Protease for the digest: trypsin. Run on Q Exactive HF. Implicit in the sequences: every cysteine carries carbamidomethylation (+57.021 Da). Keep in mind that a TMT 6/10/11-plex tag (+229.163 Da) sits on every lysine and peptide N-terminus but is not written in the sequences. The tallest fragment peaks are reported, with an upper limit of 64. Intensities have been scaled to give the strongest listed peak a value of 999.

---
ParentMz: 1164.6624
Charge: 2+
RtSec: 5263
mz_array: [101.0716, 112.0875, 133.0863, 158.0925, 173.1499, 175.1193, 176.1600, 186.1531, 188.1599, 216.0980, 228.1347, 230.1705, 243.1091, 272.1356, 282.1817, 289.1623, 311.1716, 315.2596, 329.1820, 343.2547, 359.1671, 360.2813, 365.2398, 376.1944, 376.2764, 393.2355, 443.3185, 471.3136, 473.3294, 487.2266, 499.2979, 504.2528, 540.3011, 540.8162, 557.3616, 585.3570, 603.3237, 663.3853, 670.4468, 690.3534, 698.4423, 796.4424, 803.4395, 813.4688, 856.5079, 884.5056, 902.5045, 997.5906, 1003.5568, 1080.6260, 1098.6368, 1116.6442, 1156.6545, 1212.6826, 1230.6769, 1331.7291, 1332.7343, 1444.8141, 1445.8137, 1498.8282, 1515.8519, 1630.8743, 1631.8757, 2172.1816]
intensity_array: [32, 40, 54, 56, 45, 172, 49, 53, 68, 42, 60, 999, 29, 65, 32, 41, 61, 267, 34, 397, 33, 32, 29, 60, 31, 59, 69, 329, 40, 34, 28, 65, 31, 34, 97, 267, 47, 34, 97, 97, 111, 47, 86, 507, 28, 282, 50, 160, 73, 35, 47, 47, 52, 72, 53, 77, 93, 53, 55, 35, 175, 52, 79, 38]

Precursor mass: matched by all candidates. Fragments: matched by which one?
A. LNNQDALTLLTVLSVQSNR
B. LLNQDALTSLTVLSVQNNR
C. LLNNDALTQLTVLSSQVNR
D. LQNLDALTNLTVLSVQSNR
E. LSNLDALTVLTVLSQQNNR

D; LQNLDALTNLTVLSVQSNR. Matched b and y ion counts: 12 for A, 13 for B, 10 for C, 24 for D and 4 for E.

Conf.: 99%
Assigned peaks:
- 101.07: imm Q
- 112.09: imm R-NH3
- 158.09: y1-NH3
- 175.12: y1
- 216.10: int. TN
- 228.13: int. NL
- 230.17: cleaved tag
- 243.11: int. QN
- 272.14: y2-NH3
- 289.16: y2
- 311.17: int. LTN-H2O
- 315.26: a1
- 329.18: int. LTN
- 343.25: b1
- 359.17: y3-NH3
- 376.19: y3
- 443.32: a2
- 471.31: b2
- 487.23: y4-NH3
- 504.25: y4
- 557.36: a3
- 585.36: b3
- 603.32: y5
- 670.45: a4
- 690.35: y6
- 698.44: b4
- 796.44: b5-NH3
- 803.44: y7
- 813.47: b5
- 856.51: a6
- 884.51: b6
- 902.50: y8
- 997.59: b7
- 1003.56: y9
- 1080.63: b8-H2O
- 1098.64: b8
- 1116.64: y10
- 1212.68: b9
- 1230.68: y11
- 1331.73: y12
- 1332.73: y12 M+1
- 1444.81: y13
- 1445.81: y13 M+1
- 1498.83: y14-NH3
- 1515.85: y14
- 1630.87: y15
- 1631.88: y15 M+1